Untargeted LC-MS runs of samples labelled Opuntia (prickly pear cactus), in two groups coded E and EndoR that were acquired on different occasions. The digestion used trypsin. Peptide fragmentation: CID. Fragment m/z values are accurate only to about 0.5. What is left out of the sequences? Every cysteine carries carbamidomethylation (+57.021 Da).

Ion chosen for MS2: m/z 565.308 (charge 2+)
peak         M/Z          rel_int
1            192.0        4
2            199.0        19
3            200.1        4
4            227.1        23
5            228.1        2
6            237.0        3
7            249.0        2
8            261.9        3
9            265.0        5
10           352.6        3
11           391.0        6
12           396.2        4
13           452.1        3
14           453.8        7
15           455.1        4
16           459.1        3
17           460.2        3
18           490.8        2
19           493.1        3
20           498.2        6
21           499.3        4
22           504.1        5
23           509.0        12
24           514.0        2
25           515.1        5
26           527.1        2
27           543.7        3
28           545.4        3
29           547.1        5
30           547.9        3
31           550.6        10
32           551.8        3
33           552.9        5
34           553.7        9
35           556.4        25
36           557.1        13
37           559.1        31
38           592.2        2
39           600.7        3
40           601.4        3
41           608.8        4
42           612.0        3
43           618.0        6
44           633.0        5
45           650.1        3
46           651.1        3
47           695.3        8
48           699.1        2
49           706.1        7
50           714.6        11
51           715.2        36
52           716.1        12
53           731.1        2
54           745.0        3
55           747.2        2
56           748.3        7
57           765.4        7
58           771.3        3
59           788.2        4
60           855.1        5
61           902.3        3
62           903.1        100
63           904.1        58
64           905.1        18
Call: IIN(+0.98)GLNLEDK (confidence 0.98)
Modifications: deamidation on N3 | Monoisotopic mass: 1128.6027 Da | Share of listed intensity explained: 45% | Bond coverage: 7 of 9 | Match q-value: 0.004 | Residues whose order the peaks leave open: L5-N6, D9-K10
Matched peaks: 199.0 is a2, 227.1 is b2, 261.9 is y2, 391.0 is y3, 504.1 is y4, 509.0 is y9^2, 556.4 is precursor-H2O^2, 731.1 is y6, 788.2 is y7, 903.1 is y8, 904.1 is y8 iso1